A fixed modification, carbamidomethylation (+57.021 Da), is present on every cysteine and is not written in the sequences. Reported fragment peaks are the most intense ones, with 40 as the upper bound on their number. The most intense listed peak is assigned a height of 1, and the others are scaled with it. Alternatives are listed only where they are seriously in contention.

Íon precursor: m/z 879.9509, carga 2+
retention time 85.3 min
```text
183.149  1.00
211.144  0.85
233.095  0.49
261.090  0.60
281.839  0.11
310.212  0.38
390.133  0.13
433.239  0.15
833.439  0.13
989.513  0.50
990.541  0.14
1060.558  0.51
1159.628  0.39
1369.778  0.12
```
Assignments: int(PI-CO) = 183.149; int(PI) = 211.144; a2 = 233.095; b2 = 261.090; int(PIV) = 310.212; b3 = 390.133; y4 = 433.239; y8 = 833.439; y10 = 989.513; y11 = 1060.558; y12 = 1159.628; y14 = 1369.778
Shortlist: {"MEEPIVAGVATDLSQAK": "probable, 90%"}
Modified residues: none | Theoretical neutral mass: 1757.8870 Da | Mass error: +0.2 ppm | Matched intensity: 95% | Measured neutral mass: 1757.887 Da | Peptide ends: one end was not made by the enzyme | Order taken from the database: M1-E2, P4-I5, G8-V9, A10-L13, S14-K17

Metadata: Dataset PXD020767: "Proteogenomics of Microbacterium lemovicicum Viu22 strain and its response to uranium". The material is from Microbacterium sp. LEw-1055. Sample details: strain: Viu22. Digestion: trypsin. These spectra were measured on Q Exactive HF.